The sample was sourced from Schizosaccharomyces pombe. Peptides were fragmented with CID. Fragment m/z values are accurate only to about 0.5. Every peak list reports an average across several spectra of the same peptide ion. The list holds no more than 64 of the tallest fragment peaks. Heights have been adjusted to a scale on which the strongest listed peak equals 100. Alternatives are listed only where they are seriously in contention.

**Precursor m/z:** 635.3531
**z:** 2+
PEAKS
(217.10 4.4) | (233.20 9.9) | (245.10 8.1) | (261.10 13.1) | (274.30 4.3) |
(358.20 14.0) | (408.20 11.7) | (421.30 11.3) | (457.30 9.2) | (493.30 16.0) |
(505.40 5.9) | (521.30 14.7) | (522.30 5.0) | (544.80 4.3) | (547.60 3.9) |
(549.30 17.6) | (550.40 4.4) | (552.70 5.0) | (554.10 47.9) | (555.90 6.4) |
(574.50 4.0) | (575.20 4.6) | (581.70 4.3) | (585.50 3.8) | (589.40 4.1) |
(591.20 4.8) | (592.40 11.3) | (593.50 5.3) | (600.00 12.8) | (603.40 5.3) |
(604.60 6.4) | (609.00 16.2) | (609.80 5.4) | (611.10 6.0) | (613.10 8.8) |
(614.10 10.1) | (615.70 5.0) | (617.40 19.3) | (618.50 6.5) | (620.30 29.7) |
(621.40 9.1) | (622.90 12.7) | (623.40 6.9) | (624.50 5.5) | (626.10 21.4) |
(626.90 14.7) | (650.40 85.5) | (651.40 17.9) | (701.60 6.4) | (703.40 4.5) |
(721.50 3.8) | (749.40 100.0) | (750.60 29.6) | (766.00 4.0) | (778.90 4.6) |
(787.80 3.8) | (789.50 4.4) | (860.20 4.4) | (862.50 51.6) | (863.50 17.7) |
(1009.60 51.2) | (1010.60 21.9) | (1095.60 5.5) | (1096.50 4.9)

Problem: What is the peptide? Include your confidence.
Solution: {"YPFLVTQFVR": "99%"}

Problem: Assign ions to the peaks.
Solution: 233.20 (a2), 261.10 (b2), 274.30 (y2), 408.20 (b3), 421.30 (y3), 493.30 (a4), 505.40 (y8^2+), 521.30 (b4), 522.30 (b4 isotope), 549.30 (y4), 550.40 (y4 isotope), 554.10 (y9^2+), 620.30 (b5), 621.40 (b5 isotope), 650.40 (y5), 651.40 (y5 isotope), 703.40 (b6-H2O), 721.50 (b6), 749.40 (y6), 750.60 (y6 isotope), 862.50 (y7), 863.50 (y7 isotope), 1009.60 (y8), 1010.60 (y8 isotope), 1095.60 (b9)

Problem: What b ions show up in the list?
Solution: b2, b3, b4, b5, b6 and b9.

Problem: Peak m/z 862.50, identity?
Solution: m/z 862.50: y7, the last 7 residues (LVTQFVR), charge 1+.

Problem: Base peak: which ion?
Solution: The m/z 749.40 peak is y6, meaning the last 6 residues (VTQFVR), charge 1+.